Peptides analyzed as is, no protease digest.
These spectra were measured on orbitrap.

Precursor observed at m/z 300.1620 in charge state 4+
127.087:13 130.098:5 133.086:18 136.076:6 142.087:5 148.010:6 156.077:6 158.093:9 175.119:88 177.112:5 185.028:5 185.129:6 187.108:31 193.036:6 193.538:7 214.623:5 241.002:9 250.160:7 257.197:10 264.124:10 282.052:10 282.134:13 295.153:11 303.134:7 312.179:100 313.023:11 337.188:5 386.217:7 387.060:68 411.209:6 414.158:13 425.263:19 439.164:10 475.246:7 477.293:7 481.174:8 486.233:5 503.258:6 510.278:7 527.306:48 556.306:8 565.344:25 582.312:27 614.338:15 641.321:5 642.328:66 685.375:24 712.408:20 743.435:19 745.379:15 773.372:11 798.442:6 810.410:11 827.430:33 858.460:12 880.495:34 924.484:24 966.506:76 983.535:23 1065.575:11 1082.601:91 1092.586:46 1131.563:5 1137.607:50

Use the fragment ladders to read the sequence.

The precursor ion (m/z 300.1620, charge 4+) has a neutral mass of 1196.619 Da.

For the y series, read from the C-terminus and start from water plus a proton (19.018):
y1 175.119: +156.101 = R
y2 312.179: +137.060 = H
y3 425.263: +113.084 = L/I
y4 556.306: +131.043 = M
y5 712.408: +156.102 = R
y6 827.430: +115.022 = D
y7 983.535: +156.105 = R
y8 1082.601: +99.066 = V
From: last y ion; to: whole peptide (MH+); difference: 115.03 = D

b ladder as read from the N-terminus, with a proton (1.007) as the base:
b ion 486.233: +485.226 = a gap that this step does not resolve
b ion 642.328: +156.095 = R
b ion 773.372: +131.044 = M
Going from the last b ion to the whole peptide (MH+ minus water): 406.24 = a gap that this step does not resolve

The match is DVRDRMIHR (calculated mass 1196.620 Da). The ladders do not distinguish L from I.

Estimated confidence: 99%
Annotated peaks:
m/z 158.093: y1-NH3
m/z 175.119: y1
m/z 187.108: a2
m/z 295.153: y2-NH3
m/z 312.179: y2
m/z 425.263: y3
m/z 486.233: b4
m/z 503.258: b8-H2O++
m/z 527.306: internal VRDR
m/z 556.306: y4
m/z 614.338: a5
m/z 642.328: b5
m/z 712.408: y5
m/z 745.379: a6
m/z 773.372: b6
m/z 810.410: y6-NH3
m/z 827.430: y6
m/z 966.506: y7-NH3
m/z 983.535: y7
m/z 1065.575: y8-NH3
m/z 1082.601: y8